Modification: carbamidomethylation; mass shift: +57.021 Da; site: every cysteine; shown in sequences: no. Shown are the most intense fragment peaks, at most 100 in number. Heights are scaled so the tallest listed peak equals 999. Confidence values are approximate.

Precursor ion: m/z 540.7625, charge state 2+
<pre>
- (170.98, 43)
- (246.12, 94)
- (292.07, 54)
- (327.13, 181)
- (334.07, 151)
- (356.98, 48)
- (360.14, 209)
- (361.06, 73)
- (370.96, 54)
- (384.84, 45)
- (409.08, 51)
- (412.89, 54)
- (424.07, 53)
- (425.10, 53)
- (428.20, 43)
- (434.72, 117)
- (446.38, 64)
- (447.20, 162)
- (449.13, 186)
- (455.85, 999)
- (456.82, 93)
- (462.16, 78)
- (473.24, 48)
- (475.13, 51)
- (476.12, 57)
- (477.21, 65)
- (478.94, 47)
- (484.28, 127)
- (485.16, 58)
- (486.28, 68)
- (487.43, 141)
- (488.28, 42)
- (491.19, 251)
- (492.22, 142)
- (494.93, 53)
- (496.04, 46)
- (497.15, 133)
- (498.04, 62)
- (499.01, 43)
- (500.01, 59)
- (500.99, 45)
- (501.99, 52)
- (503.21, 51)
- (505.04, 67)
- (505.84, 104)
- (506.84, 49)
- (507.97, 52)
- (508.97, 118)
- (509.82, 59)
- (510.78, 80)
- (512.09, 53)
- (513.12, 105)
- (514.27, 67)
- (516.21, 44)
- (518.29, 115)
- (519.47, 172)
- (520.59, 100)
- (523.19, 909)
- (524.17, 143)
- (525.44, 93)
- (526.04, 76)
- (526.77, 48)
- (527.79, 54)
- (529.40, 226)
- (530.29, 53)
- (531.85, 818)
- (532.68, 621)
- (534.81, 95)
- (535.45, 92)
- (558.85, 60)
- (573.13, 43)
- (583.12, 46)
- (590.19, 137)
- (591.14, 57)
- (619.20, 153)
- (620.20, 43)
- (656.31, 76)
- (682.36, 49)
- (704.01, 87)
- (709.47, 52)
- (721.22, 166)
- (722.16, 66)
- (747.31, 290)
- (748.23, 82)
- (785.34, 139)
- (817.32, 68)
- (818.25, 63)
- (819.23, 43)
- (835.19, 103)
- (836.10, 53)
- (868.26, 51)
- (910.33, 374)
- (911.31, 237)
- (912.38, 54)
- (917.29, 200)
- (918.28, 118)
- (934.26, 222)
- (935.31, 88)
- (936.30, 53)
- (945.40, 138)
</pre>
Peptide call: GIM[Dioxidation]QQMNVK
Assignment confidence: 90%
Mods: dioxidation on M3
Chemical formula: C43H77N13O15S2
Theoretical neutral mass: 1079.5104 Da
Precursor error: +0.1 ppm
Matched intensity: 42%
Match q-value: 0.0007
From protein: Uronate isomerase (uxaC, Q8XAI7)
Residues: 144-152
Species: Escherichia coli
Observed mass: 1079.510 Da
Identified fragments: {"246.12": "y2", "360.14": "y3", "491.19": "y4", "619.20": "y5", "747.31": "y6", "910.33": "y7", "455.85": "y7++", "170.98": "b2", "334.07": "b3", "462.16": "b4", "590.19": "b5", "721.22": "b6", "835.19": "b7", "934.26": "b8", "573.13": "b5-NH3", "817.32": "b7-H2O", "917.29": "b8-NH3", "531.85": "prec-H2O++", "361.06": "y3 M+1", "591.14": "b5 M+1", "620.20": "y5 M+1", "722.16": "b6 M+1", "748.23": "y6 M+1", "836.10": "b7 M+1", "911.31": "y7 M+1", "918.28": "b8-NH3 M+1", "935.31": "b8 M+1"}

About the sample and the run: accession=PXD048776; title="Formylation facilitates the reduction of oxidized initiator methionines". The sample originates from Escherichia coli. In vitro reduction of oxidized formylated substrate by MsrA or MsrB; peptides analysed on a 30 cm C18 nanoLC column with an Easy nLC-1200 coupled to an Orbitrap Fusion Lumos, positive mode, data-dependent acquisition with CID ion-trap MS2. The sample was digested using trypsin. Frag. method: CID. The fragment scans are low resolution (about ±0.5 m/z).